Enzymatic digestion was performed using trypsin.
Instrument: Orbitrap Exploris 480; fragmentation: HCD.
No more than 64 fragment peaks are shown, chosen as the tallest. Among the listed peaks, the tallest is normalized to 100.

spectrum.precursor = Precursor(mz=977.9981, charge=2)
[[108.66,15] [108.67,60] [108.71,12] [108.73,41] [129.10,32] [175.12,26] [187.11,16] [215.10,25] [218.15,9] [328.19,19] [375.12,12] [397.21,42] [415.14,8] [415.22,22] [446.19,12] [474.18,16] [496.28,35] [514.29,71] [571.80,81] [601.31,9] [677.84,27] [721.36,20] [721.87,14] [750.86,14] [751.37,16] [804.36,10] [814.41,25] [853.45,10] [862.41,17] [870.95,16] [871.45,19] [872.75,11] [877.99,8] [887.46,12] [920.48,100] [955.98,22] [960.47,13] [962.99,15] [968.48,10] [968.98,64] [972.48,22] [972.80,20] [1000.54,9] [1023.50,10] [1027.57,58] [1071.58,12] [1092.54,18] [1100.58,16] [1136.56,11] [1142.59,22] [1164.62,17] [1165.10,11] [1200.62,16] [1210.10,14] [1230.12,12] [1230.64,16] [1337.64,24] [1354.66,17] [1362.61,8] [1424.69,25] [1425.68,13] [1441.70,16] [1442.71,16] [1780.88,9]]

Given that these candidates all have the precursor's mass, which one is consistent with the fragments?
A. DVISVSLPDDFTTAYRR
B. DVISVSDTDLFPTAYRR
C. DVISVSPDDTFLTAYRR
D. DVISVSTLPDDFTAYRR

C; DVISVSPDDTFLTAYRR. b and y ions matched in the spectrum: 14 for A, 14 for B, 17 for C and 14 for D.

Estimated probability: 99%
Identified fragments: 920.48 y16²⁺, 571.80 y9²⁺, 514.29 b5, 968.98 prec-H2O²⁺, 1027.57 y8, 397.21 b4-H2O, 496.28 b5-H2O, 677.84 y11²⁺, 175.12 y1, 814.41 y14²⁺, 1424.69 y12-NH3, 215.10 b2, 1337.64 y11-NH3, 1142.59 y9, 415.22 b4, 721.36 y12²⁺, 328.19 b3, 871.45 y15²⁺+i, 1354.66 y11, 1442.71 y12+i, 187.11 a2, 1441.70 y12, 870.95 y15²⁺, 601.31 b6, 1780.88 b16, 415.14 int. SPDD
Likely co-fragmented peptide: SGDDVMKAMQDALKNKEALNAAEANVAK, 3+, precursor 978.16. Ions: 218.15 y2, 375.12 b4, 474.18 b5, 804.36 b8, 887.46 y9, 1000.54 y10, 1071.58 y11, 1200.62 y12